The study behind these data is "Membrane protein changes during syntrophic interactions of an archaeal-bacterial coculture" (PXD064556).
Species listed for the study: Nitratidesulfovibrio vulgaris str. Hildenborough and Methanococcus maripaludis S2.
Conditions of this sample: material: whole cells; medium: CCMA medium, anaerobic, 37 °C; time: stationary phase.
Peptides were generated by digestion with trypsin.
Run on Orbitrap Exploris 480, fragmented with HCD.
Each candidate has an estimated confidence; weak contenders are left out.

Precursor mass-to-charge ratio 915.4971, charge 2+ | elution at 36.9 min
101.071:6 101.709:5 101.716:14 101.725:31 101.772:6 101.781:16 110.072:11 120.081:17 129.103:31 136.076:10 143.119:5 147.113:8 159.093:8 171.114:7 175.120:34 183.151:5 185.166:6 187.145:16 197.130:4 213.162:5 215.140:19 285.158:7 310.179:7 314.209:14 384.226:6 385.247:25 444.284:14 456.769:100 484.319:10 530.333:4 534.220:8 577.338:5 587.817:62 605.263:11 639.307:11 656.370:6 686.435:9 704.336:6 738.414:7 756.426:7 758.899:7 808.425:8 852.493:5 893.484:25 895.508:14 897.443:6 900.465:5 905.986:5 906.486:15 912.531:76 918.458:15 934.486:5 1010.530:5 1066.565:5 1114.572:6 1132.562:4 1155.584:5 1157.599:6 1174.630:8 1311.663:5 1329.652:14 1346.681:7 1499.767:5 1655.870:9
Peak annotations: 175.120: y1, 530.333: y4, 686.435: y5, 912.531: y7, 1174.630: y9, 587.817: y9++, 1346.681: y11, 758.899: y13++, 808.425: y14++, 215.140: b2, 314.209: b3, 385.247: b4, 484.319: b5, 656.370: b7, 918.458: b9, 1655.870: b15, 895.508: y7-NH3, 1010.530: y8-NH3, 1157.599: y9-NH3, 1329.652: y11-NH3, 1499.767: y13-NH3, 197.130: b2-H2O, 187.145: a2, 906.486: precursor-H2O++, 143.119: int VA-CO, 171.114: int VA, 185.166: int IV-CO, 213.162: int IV, 738.414: int PERLIE, 120.081: imm(F)
Candidate: TIVAVGDFDPERLIER [0.99]
PTMs: none; Formula: C81H132N22O26; Backbone bonds with an ion: 9 of 15; From protein: Peptidase, M16 family, putative (DVU_2379, Q729H2)